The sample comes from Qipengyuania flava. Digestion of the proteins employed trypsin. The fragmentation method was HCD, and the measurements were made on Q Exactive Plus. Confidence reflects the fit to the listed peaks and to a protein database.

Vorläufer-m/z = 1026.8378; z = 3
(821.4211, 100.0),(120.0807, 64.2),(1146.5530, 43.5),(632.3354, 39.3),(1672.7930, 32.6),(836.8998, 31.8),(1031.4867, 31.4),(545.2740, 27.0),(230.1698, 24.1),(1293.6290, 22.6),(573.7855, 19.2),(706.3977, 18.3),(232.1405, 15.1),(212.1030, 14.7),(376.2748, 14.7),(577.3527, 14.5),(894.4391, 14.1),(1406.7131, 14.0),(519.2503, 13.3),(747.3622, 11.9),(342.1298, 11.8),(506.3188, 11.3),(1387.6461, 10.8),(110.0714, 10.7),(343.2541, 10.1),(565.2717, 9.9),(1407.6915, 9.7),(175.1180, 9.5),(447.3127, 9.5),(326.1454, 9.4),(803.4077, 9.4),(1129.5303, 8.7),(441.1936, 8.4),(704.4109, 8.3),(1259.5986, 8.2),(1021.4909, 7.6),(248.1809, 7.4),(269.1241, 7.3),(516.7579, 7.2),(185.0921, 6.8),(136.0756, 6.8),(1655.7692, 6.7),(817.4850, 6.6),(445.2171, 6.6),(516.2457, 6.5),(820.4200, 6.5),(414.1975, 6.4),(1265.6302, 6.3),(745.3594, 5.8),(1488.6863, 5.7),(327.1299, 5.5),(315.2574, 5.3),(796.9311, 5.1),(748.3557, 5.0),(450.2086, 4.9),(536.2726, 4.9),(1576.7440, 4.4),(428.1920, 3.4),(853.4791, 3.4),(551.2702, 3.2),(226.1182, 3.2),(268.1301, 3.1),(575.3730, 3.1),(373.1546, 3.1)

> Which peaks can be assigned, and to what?
y1 175.12 | y2 232.14 | y5 519.25 | y6 632.34 | y7 747.36 | y8 894.44 | y9 1031.49 | y9++ 516.25 | y11 1259.60 | y13 1387.65 | y14 1488.69 | y16 1672.79 | y16++ 836.90 | y22++ 1129.53 | b1 343.25 | b2 506.32 | b3 577.35 | b4 706.40 | b5 821.42 | b9 1146.55 | b10 1293.63 | b11 1406.71 | y16-NH3 1655.77 | b5-H2O 803.41 | a1 315.26 | a10 1265.63 | PS internal 185.09 | PN internal 212.10 | PNG internal 269.12 | PNGG internal 326.15 | DPN internal 327.13 | EDP internal 342.13 | PSTGA internal 414.20 | imm H 110.07 | imm F 120.08 | imm Y 136.08 | intact tag 230.17

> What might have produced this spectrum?
(+229.16)-LYAEDPNGGFLPSTGALDHFDLGTEGR
Confidence: 0.99
Not ruled out: none found

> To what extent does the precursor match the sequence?
Theoretical m/z = 1026.8384, thus error = -0.6 ppm.

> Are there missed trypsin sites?
No.